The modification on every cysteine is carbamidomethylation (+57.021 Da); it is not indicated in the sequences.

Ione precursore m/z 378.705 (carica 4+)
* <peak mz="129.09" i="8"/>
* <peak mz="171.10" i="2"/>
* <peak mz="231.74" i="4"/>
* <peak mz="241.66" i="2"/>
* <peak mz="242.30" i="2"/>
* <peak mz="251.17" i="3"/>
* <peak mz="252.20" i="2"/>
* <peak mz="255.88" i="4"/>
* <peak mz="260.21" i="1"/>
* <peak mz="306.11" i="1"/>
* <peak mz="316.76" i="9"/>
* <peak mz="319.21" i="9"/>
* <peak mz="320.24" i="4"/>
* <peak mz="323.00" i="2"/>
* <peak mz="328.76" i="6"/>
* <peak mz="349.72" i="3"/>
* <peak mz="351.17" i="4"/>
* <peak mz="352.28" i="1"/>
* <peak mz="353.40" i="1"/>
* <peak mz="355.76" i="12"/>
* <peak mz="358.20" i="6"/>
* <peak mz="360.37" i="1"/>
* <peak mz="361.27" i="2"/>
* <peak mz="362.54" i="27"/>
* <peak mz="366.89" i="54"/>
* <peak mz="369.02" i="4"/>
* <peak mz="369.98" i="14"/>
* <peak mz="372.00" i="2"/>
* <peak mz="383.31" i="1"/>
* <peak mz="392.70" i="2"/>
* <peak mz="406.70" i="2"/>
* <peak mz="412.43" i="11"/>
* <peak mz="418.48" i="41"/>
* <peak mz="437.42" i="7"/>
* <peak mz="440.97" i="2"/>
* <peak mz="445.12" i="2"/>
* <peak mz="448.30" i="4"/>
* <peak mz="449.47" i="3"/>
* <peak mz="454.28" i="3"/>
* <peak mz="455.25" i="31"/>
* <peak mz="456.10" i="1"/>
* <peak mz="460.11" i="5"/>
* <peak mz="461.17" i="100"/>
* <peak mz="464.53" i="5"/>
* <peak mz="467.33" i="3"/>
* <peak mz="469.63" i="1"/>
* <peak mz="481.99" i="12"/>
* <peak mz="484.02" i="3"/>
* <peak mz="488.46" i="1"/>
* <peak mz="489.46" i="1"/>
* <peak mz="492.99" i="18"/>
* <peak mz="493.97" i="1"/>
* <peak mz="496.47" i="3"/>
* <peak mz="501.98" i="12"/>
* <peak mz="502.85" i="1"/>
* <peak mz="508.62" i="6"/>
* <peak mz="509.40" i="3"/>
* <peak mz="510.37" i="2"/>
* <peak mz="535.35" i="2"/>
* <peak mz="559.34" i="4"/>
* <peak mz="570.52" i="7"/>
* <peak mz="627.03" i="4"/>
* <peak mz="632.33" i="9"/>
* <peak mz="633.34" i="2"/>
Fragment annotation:
* 461.17 = y12^3+
* 418.48 = y11^3+
* 492.99 = y9-H2O^2+
* 501.98 = y9^2+
* 355.76 = b9^3+
* 632.33 = y6
* 316.76 = y6^2+
* 319.21 = y3
* 570.52 = y10^2+
* 437.42 = y8^2+
* 627.03 = y11^2+
* 448.30 = y4
* 633.34 = y6 isotope
Call: MKLHELKPSEGSR 99%
Formula: C64H110N20O20S; Monoisotopic mass: 1510.7926 Da; Share of listed intensity explained: 46%; From protein: Large ribosomal subunit protein uL15 (rplO, P19946); Location: 1-13; Species: Bacillus subtilis; Residues whose order the peaks leave open: L6-K7, P8-S9, G11-R13

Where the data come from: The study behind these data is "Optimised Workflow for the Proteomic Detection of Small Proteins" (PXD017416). Species of origin: Bacillus subtilis subsp. subtilis str. 168. Conditions of this sample: strain: 168 trp+; material: cells (intracellular proteins); extract: Arg-C digest; method: LTQ Orbitrap Elite, CID. Spectra were acquired by CID fragmentation. Fragment m/z values are accurate only to about 0.5.